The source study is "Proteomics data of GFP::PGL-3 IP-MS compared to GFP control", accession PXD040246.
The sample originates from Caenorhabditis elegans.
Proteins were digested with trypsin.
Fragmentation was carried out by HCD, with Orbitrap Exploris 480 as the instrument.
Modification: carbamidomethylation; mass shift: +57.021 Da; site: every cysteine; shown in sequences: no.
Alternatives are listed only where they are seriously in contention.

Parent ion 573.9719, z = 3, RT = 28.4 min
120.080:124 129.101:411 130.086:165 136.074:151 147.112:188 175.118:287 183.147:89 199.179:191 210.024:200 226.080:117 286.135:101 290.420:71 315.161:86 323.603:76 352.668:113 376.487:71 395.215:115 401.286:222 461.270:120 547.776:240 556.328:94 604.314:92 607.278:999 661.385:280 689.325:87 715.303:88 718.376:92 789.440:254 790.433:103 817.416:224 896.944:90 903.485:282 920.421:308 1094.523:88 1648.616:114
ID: KGSYGGGPINQSINSIK
Estimated confidence: 0.90
Modified residues: none
Share of listed intensity explained: 50%
Backbone bonds with an ion: 7 of 16
Source protein: Nucleolar protein dao-5 (dao-5, Q9XVS4)
Protein positions: 949-965
Taxon: Caenorhabditis elegans
Matched peaks:
- 129.10: y1-H2O
- 130.09: y1-NH3
- 136.07: imm Y
- 147.11: y1
- 352.67: b8^2+
- 461.27: y4
- 607.28: b7
- 661.39: y6
- 789.44: y7
- 817.42: b9
- 903.49: y8